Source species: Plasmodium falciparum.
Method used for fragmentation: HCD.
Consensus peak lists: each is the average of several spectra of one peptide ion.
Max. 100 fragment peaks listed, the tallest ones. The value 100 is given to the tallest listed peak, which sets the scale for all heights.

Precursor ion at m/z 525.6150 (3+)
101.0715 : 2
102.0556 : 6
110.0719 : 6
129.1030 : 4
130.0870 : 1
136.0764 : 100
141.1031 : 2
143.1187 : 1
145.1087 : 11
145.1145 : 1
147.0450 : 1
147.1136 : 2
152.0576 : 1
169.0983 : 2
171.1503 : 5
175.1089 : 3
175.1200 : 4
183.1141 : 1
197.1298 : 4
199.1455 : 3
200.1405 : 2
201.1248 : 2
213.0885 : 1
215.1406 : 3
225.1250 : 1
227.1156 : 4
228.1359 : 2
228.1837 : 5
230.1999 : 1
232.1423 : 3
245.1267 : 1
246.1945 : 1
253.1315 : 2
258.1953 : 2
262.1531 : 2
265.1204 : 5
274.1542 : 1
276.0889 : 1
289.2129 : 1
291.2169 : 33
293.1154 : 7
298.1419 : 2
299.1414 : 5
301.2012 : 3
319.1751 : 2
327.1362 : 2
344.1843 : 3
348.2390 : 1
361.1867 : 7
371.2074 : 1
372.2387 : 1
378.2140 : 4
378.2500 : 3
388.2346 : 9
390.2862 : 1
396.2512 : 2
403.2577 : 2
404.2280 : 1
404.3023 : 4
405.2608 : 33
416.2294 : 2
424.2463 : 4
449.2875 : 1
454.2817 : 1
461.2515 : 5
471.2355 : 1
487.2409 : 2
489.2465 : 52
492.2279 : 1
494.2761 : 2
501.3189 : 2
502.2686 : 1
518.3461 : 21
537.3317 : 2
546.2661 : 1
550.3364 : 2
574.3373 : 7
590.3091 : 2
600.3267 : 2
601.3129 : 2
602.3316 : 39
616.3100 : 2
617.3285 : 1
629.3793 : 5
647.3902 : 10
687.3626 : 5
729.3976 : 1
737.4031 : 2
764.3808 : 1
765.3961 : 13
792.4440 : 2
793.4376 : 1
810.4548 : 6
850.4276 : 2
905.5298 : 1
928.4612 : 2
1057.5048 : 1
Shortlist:
1. (+144.10)-SEQIYYELNK(+144.10)	0.99
Modified residues: an iTRAQ 4-plex tag on the N-terminus and an iTRAQ 4-plex tag on K10 | Chemical formula: C66[13C]6H111N15[15N]2O22 | Monoisotopic mass: 1573.8232 Da | Share of listed intensity explained: 74% | Residues whose order the peaks leave open: none
Matched peaks: 101.0715 -> Imm-Q, 102.0556 -> Imm-E, 136.0764 -> Imm-Y, 145.1087 -> intact tag, 200.1405 -> int(LN-CO), 228.1359 -> int(LN), 232.1423 -> b1, 265.1204 -> int(YE-CO), 291.2169 -> y1, 293.1154 -> int(YE), 299.1414 -> int(YY-CO), 327.1362 -> int(YY), 361.1867 -> b2, 388.2346 -> y2-NH3, 405.2608 -> y2, 461.2515 -> a3, 471.2355 -> b3-H2O, 489.2465 -> b3, 501.3189 -> y3-NH3, 518.3461 -> y3, 574.3373 -> a4, 602.3316 -> b4, 629.3793 -> y4-H2O, 647.3902 -> y4, 737.4031 -> a5, 765.3961 -> b5, 792.4440 -> y5-H2O, 793.4376 -> y5-H2O 13C, 810.4548 -> y5, 928.4612 -> b6, 1057.5048 -> b7